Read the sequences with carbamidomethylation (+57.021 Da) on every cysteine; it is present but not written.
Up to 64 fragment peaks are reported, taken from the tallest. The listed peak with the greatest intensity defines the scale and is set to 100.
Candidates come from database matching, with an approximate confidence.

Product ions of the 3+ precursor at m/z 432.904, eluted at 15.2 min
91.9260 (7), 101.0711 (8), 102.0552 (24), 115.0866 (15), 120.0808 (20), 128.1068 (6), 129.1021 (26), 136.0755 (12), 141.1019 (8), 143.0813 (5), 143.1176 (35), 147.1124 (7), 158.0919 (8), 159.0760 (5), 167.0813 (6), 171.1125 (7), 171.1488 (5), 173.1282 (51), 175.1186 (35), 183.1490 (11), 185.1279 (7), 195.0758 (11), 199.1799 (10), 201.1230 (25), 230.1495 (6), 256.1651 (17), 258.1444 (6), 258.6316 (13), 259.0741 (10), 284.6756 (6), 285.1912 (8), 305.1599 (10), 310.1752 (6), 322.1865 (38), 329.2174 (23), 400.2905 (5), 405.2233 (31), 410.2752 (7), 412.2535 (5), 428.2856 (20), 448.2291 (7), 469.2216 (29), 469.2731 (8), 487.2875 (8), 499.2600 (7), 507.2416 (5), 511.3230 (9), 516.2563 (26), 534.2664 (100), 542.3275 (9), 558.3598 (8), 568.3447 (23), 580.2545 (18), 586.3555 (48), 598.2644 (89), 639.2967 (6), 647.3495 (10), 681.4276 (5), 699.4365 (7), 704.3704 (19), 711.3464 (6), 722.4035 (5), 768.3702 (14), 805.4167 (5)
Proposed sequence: KTVVTGIEM[Oxidation]FR (0.99)
Modified residues: oxidation on M9; Molecular formula: C57H97N15O17S; Monoisotopic mass: 1295.6908 Da; Intensity explained: 74%; Cleavages seen: 9 of 10; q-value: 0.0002; Neutral mass: 1295.690 Da
Labelled peaks: 102.0552 -> Imm-E, 120.0808 -> Imm-F, 143.1176 -> int(GI-CO), 158.0919 -> y1-NH3, 159.0760 -> int(TG), 171.1125 -> int(GI), 173.1282 -> int(TV-CO), 175.1186 -> y1, 201.1230 -> int(TV), 230.1495 -> b2, 256.1651 -> b5-H2O 2+, 258.1444 -> int(VTG), 284.6756 -> b6-H2O 2+, 305.1599 -> y2-NH3, 322.1865 -> y2, 329.2174 -> b3, 400.2905 -> a4, 405.2233 -> y3-CH4SO, 410.2752 -> b4-H2O, 428.2856 -> b4, 469.2216 -> y3, 511.3230 -> b5-H2O, 534.2664 -> y4-CH4SO, 558.3598 -> a6, 568.3447 -> b6-H2O, 580.2545 -> y4-H2O, 586.3555 -> b6, 598.2644 -> y4, 647.3495 -> y5-CH4SO, 681.4276 -> b7-H2O, 699.4365 -> b7, 704.3704 -> y6-CH4SO, 711.3464 -> y5, 768.3702 -> y6, 805.4167 -> y7-CH4SO

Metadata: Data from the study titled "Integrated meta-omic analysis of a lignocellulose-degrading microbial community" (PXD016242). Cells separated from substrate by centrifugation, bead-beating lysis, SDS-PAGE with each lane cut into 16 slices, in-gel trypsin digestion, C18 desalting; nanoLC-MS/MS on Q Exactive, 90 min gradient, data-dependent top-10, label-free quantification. Sample details: organism: SEM1b microbial consortium (Ruminiclostridium thermocellum, Coprothermobacter proteolyticus, Methanothermobacter thermautotrophicus and others); material: cells from culture; medium: spruce cellulose medium; time: 18 h. Enzyme used for proteolysis: trypsin. Note that the data were acquired on Q Exactive with HCD fragmentation.